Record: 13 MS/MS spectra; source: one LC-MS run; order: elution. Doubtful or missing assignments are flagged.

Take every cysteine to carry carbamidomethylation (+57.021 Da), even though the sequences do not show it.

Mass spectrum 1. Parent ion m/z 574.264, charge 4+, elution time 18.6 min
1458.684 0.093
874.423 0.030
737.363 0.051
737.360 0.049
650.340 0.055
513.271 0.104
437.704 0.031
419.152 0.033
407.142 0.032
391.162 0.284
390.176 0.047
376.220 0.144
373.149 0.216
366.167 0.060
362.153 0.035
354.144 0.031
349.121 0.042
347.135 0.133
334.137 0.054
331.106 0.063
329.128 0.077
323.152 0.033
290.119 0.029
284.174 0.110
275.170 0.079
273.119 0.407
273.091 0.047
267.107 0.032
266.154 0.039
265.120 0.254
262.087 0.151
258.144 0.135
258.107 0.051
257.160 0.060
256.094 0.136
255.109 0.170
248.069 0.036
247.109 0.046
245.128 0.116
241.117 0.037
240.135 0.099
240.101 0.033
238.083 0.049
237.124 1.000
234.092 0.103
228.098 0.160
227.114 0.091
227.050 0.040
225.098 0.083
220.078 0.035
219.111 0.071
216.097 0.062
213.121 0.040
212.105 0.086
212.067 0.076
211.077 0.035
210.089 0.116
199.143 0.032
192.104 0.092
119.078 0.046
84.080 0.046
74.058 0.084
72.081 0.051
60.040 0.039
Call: GNTYTCSVSHEALHSHHTQK
Certainty: probable, 90%
Could also be: nothing close
Modified residues: only the fixed ones
Monoisotopic mass: 2293.0294 Da
Bond coverage: 7 of 19
Fragment matches:
72.08: immonium V
84.08: immonium K-NH3
245.13: a3
255.11: b3-H2O
256.09: b3-NH3
257.16: y2-H2O
258.14: y2-NH3
273.12: b3
275.17: y2
329.13: int. CSV-H2O
347.14: int. CSV
362.15: int. HSH
366.17: int. TYT
376.22: y3
419.15: b4-NH3
513.27: y4
650.34: y5
737.36: y6
874.42: y7

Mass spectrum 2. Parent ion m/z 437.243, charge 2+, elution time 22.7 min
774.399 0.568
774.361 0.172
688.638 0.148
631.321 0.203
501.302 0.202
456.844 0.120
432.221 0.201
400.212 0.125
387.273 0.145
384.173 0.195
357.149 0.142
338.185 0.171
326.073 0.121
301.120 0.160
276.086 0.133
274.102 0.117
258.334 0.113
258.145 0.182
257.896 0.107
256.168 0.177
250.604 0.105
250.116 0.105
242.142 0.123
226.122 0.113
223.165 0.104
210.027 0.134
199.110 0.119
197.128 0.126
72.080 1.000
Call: not identified

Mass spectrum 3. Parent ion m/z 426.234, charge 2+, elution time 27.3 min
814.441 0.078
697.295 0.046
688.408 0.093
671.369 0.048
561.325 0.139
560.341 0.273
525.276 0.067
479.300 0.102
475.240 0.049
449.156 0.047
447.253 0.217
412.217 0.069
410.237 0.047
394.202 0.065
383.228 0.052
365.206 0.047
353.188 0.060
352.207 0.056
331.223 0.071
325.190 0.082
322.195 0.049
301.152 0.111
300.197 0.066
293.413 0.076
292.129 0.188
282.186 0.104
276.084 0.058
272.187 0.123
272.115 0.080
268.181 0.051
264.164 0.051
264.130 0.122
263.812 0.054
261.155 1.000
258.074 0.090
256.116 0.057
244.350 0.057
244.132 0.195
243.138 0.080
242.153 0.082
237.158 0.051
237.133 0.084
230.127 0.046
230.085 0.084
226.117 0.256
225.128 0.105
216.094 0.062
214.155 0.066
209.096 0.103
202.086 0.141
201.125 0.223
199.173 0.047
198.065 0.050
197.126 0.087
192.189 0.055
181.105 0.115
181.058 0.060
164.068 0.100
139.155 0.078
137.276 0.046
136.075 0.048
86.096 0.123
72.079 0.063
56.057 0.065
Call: YQLSVNK
Certainty: possible, 45%
Could also be: nothing close
Fragment matches:
86.10: immonium L/I
136.08: immonium Y
244.13: y2-NH3
261.16: y2
292.13: b2
301.15: int. SVN
447.25: y4
560.34: y5
671.37: y6-NH3

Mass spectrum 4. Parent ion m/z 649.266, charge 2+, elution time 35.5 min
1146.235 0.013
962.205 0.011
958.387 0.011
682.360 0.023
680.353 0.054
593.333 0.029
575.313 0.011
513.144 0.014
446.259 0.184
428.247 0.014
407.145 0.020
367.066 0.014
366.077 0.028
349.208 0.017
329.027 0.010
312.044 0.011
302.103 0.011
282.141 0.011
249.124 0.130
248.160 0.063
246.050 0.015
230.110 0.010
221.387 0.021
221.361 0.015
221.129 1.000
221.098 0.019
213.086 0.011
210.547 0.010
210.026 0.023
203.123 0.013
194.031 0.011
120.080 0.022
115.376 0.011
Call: ESSSCGEDTPTK
Certainty: possible, 50%
Could also be: nothing close
Fragment matches:
248.16: y2
428.25: y4-H2O
446.26: y4

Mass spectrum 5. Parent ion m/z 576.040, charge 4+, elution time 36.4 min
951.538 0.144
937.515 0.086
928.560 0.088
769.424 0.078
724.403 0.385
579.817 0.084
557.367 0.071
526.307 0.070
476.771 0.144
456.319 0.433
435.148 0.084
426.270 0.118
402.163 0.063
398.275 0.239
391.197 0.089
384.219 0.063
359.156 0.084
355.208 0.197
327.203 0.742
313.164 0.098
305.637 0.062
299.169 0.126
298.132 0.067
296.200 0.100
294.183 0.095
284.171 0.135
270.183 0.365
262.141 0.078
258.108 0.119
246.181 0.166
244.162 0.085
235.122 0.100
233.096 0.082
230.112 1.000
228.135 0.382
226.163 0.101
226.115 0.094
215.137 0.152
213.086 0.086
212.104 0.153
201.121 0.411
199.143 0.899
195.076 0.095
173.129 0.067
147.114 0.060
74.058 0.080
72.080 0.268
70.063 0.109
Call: not identified

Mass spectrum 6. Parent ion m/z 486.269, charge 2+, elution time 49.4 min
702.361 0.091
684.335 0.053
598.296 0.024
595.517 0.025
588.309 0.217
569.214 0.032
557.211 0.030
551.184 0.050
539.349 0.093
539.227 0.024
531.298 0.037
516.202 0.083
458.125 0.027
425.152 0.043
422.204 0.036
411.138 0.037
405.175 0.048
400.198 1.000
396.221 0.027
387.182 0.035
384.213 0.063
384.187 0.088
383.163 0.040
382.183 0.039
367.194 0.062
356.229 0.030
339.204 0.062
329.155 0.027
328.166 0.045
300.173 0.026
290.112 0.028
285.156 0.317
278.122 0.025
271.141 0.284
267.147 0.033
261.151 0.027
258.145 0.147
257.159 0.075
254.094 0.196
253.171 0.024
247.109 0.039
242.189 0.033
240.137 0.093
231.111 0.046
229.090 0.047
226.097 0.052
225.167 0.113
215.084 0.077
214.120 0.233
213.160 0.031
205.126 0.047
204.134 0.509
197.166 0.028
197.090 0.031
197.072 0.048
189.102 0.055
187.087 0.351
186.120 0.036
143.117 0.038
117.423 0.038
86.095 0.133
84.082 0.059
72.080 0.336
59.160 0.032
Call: not identified

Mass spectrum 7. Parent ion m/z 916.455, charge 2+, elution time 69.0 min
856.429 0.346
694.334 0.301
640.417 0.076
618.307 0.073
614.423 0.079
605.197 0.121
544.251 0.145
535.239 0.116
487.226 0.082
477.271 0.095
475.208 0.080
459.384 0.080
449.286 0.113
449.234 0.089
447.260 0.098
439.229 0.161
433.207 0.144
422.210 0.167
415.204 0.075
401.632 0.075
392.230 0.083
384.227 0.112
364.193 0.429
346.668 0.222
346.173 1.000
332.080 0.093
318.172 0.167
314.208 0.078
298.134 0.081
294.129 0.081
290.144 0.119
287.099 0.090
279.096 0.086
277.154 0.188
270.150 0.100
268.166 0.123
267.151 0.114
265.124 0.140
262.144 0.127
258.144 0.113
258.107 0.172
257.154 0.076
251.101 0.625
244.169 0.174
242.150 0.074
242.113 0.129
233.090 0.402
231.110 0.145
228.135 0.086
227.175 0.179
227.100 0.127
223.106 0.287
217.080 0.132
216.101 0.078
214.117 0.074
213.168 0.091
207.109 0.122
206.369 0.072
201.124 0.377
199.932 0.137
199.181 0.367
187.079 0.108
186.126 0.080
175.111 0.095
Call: none found

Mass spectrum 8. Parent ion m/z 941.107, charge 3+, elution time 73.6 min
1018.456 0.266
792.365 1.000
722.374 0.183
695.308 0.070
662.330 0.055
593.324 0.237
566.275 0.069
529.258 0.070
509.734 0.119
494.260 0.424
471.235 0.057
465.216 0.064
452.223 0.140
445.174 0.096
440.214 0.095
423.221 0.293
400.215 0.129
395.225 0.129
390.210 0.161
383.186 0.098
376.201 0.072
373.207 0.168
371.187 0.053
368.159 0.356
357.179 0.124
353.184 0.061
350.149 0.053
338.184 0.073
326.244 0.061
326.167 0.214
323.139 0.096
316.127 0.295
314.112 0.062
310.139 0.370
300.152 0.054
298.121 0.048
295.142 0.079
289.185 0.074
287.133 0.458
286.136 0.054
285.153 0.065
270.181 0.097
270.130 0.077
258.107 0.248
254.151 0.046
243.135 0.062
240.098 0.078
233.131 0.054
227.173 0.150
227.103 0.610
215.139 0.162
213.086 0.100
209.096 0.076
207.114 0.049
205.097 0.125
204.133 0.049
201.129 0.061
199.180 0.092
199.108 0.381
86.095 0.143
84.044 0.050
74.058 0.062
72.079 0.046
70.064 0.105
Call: GFYPPDIAVEWEITGQPEPENNYR
Certainty: probable, 90%
Could also be: nothing close
Modified residues: none
Monoisotopic mass: 2820.3031 Da
Bond coverage: 9 of 23
From protein: IgG constant region (A0A291NHG6)
Location: 282-305
Fragment matches:
70.06: immonium P
72.08: immonium V
84.04: immonium E-H2O
86.10: immonium L/I
205.10: b2
287.13: int. TGQ
310.14: int. PPD
338.18: y2
350.15: b3-H2O
368.16: b3
423.22: int. PPDI
445.17: int. EWE
452.22: y3
465.22: b4
494.26: int. PPDIA
509.73: y8^2+
566.28: y4
695.31: y5
792.37: y6
1018.46: y8

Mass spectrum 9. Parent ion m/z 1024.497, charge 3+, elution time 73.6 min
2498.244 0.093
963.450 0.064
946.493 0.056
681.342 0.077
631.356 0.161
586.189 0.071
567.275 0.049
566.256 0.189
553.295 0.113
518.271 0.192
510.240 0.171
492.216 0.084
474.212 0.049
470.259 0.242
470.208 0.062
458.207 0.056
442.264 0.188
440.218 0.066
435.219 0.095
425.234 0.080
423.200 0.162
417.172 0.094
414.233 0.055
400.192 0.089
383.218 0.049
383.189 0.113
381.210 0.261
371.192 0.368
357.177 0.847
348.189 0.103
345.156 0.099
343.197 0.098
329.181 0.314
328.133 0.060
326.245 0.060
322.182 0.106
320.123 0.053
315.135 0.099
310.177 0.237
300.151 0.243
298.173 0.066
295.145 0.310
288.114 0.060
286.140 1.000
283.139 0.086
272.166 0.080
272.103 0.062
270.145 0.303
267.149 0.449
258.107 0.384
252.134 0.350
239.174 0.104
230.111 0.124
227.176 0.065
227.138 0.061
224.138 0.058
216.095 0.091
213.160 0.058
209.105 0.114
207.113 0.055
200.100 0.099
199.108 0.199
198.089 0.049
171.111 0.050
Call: VADALTQAVAHMDDLPTAM(+15.99)SALSDLHAYK
Certainty: likely, 65%
Could also be: VADALTQAVAHM(+15.99)DDLPTAMSALSDLHAYK (unlikely, 25%)
Fragment matches under the best match:
171.11: b2
252.13: int. PTA-H2O
258.11: int. ADA
270.15: int. PTA
286.14: b3
310.18: y2
329.18: a4
343.20: int. LTQ
357.18: b4
371.19: int. ADAL
381.21: y3
414.23: int. ALTQ
442.26: a5
470.26: b5
518.27: y4
553.30: b6-H2O
631.36: y5
946.49: y8

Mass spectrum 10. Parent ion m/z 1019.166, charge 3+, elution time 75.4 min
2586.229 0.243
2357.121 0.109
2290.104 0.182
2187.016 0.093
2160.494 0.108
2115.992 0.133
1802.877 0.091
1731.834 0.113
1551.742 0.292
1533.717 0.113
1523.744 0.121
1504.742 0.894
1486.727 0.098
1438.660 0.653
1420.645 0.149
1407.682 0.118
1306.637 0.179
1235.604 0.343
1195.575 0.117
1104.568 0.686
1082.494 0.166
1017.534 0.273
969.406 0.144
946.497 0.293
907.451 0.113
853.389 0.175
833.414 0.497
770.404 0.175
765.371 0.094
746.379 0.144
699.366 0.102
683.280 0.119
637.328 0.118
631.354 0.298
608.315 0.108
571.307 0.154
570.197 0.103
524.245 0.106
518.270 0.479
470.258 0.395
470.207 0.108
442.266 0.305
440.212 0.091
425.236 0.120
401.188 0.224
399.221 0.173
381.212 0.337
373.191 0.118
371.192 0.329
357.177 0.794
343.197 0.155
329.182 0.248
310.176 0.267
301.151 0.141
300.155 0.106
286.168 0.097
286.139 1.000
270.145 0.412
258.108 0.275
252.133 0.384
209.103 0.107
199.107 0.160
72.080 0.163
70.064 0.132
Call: VADALTQAVAHMDDLPTAMSALSDLHAYK
Certainty: confident, 99%
Could also be: nothing close
Modified residues: none
Monoisotopic mass: 3054.4791 Da
Bond coverage: 22 of 28
Fragment matches:
70.06: immonium P
72.08: immonium V
199.11: int. PT
209.10: int. AH
252.13: int. PTA-H2O
258.11: int. ADA
270.15: int. PTA
286.14: b3
300.16: int. DAL
301.15: int. TQA
310.18: y2
329.18: a4
343.20: int. LTQ
357.18: b4
371.19: int. ADAL
381.21: y3
442.27: a5
470.26: b5
518.27: y4
571.31: b6
631.35: y5
699.37: b7
746.38: y6
770.40: b8
833.41: y7
946.50: y8
1017.53: y9
1104.57: y10
1235.60: y11
1306.64: y12
1407.68: y13
1420.65: b14-H2O
1438.66: b14
1486.73: y14-H2O
1504.74: y14
1523.74: a15
1551.74: b15
1731.83: b17-H2O
1802.88: b18-H2O
2115.99: y19
2187.02: y20
2357.12: y22
2586.23: y24

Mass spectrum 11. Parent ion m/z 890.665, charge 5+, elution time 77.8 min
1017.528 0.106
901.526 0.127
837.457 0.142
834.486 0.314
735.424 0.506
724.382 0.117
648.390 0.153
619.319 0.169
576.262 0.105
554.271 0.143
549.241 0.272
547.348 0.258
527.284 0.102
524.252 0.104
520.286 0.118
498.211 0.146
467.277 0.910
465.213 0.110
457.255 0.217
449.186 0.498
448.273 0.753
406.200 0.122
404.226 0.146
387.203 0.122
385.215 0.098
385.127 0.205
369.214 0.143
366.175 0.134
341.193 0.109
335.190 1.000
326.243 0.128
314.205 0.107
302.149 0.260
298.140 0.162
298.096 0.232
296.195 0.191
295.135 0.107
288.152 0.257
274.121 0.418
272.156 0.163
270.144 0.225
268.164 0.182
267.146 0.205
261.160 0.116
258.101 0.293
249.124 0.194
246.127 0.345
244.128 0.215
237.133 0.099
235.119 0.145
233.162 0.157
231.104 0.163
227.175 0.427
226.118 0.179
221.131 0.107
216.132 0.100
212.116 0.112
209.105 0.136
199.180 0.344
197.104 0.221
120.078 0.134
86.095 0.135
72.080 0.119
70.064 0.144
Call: LLSHCLLVTLACHHPTEFTPAVHASLDKFFTAVSTVLTSK
Certainty: probable, 90%
Could also be: nothing close
Modified residues: only the fixed ones
Monoisotopic mass: 4448.3025 Da
Bond coverage: 10 of 39
Fragment matches:
70.06: immonium P
72.08: immonium V
86.10: immonium L/I
120.08: immonium F
199.18: a2
216.13: y2-H2O
227.18: b2
268.16: int. PAV
270.14: int. TPA
288.15: int. VST
296.20: b3-H2O
314.21: b3
326.24: int. LLV
335.19: y3
369.21: int. TPAV
385.13: int. SHC
387.20: int. CLL
448.27: y4
498.21: int. LSHC
547.35: y5
576.26: int. PTEFT
648.39: y6
724.38: b6
735.42: y7
834.49: y8
837.46: b7

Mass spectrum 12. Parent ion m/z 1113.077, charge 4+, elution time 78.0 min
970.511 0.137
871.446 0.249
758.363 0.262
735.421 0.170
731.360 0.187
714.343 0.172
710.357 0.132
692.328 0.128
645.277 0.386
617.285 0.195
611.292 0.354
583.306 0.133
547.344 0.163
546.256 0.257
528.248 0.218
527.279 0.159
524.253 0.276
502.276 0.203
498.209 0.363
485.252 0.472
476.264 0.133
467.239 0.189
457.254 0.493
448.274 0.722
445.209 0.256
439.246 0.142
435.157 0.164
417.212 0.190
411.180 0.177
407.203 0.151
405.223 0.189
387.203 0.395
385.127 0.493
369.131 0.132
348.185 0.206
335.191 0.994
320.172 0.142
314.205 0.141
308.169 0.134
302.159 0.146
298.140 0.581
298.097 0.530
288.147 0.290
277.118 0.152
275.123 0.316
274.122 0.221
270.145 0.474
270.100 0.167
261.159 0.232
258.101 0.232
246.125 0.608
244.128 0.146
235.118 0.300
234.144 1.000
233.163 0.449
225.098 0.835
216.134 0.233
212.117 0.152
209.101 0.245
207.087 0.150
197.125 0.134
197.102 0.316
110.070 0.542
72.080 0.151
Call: LLSHCLLVTLACHHPTEFTPAVHASLDKFFTAVSTVLTSK
Certainty: possible, 60%
Could also be: nothing close
Fragment matches:
72.08: immonium V
110.07: immonium H
216.13: y2-H2O
234.14: y2
270.15: int. TPA
308.17: int. AVH
314.21: b3
335.19: y3
369.13: int. ACH
385.13: int. SHC
387.20: int. CLL
405.22: int. PAVH
411.18: int. HCL
417.21: int. FTPA
435.16: int. CHH
448.27: y4
498.21: int. LSHC
547.34: y5
611.29: b5
735.42: y7

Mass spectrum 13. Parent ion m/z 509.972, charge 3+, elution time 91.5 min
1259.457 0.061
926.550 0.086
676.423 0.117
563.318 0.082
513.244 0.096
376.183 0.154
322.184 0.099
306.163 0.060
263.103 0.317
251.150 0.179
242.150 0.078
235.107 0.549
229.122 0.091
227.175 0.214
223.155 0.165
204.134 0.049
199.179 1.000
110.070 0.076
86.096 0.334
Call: LIDFLHLLQLFR
Certainty: probable, 90%
Could also be: nothing close
Modified residues: none
Monoisotopic mass: 1526.8973 Da
Bond coverage: 4 of 11
From protein: Spectrin alpha, erythrocytic 1 (SPTA1, A0ABI7X200)
Location: 780-791
Fragment matches:
86.10: immonium L/I
110.07: immonium H
199.18: a2
223.16: int. LH-CO
227.18: b2
235.11: int. DF-CO
242.15: int. LQ
251.15: int. LH
263.10: int. DF
322.18: y2
513.24: int. DFLH
676.42: y5
926.55: y7

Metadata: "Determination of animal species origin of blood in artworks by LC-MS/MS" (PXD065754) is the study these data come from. Recorded for this sample: extract: tryptic peptide digest. Protease for the digest: trypsin. Measured on timsTOF HT.